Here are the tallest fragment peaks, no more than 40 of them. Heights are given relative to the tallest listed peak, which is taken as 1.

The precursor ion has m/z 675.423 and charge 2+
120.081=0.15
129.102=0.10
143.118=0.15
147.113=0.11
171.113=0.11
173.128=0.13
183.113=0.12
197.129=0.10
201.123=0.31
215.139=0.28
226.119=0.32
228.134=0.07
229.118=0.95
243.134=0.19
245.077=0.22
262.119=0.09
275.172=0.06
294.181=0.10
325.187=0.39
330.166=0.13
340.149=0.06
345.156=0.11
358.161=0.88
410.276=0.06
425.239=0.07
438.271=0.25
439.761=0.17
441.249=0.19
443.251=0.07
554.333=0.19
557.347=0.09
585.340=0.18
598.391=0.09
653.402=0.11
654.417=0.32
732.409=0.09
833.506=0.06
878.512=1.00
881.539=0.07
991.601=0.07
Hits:
- EIILNLPPLISK 90%
Modifications: none
Formula: C64H112N14O17
Calculated mass: 1348.8330 Da
Share of listed intensity explained: 13%
Bonds covered: 4 of 11
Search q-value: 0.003
Precursor neutral mass: 1348.831 Da
Fragment annotation: {"y1": 147.113, "y6": 654.417, "y8": 881.539, "b2": 243.134, "y1-H2O": 129.102, "a2": 215.139}
Probably co-isolated: LDEIPQVLFFK/2 at m/z 674.88, with b2 229.118, y2 294.181, b3 358.161, y3 441.249, y4 554.333, y5 653.402, y7 878.512, y8 991.601

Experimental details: Proteolysis: trypsin. Fragmentation: HCD; instrument: Orbitrap Exploris 480.